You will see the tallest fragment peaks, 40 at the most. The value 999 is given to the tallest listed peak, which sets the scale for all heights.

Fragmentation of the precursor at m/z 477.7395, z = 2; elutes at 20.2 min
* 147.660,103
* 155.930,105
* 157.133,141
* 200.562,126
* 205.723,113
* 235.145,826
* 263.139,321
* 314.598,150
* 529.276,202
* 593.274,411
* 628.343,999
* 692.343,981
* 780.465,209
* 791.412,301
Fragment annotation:
235.15 → a_2
263.14 → b_2
692.34 → b_6
791.41 → y_7
Putative IDs: {"YVALNMLM": "40%", "other": "60%"}

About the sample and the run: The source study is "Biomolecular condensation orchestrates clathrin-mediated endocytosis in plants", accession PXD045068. The sample derives from Arabidopsis thaliana. The digestion used trypsin. Tandem mass spectra were obtained on Q Exactive.